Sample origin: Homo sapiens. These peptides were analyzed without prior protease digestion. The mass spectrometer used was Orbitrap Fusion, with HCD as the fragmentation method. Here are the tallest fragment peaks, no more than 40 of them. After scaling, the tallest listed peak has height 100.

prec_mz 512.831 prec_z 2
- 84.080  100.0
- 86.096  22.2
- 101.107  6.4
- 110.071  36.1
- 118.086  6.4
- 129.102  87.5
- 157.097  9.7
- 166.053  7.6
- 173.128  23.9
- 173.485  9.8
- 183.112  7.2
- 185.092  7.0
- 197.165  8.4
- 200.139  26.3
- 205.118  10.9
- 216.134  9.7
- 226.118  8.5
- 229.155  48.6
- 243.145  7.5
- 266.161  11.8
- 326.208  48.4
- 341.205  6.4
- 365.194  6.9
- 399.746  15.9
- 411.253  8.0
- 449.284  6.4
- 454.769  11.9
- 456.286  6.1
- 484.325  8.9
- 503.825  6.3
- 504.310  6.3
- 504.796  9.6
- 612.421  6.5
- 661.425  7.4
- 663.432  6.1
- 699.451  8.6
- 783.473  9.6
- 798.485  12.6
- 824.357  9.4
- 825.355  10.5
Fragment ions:
Imm-K-17: 84.080
Imm-L/I: 86.096
a1: 101.107
y2: 229.155
y3: 326.208
b4: 484.325
p-18^2+: 503.825
b5: 612.421
b6: 699.451
y7: 783.473
Rank 1: KLNKKSPPL
Probability correct: 0.99
Modified residues: none | Molecular formula: C47H85N13O12 | Calculated mass: 1023.6441 Da | Bonds covered: 5 of 8 | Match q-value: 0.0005 | Residues whose order the peaks leave open: K1-L2, N3-K4, P8-L9